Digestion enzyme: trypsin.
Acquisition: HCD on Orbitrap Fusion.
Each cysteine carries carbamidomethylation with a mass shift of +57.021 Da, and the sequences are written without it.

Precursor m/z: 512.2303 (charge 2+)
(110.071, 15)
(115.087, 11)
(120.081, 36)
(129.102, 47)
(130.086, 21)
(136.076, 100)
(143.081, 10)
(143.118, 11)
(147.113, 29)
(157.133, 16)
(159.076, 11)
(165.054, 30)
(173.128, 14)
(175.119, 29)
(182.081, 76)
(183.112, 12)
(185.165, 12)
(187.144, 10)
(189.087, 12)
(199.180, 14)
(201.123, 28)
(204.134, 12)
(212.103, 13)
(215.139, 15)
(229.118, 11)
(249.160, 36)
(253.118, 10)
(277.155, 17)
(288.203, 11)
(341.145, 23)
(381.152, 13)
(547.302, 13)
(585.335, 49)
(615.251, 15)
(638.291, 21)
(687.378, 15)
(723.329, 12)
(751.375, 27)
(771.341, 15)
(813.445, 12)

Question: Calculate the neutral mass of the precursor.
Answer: Mass (neutral) 1022.446 Da, computed as (m/z − 1.00728) × 2.

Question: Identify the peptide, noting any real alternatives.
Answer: ENHYAVGAY (prob. 95%)

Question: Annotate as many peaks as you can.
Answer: y1 (182.081), y2 (253.118), b3 (381.152), b5 (615.251), b7 (771.341), imm H (110.071), imm Y (136.076)

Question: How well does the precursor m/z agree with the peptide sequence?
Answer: From the calculated m/z, 512.2302, an error of +0.3 ppm follows.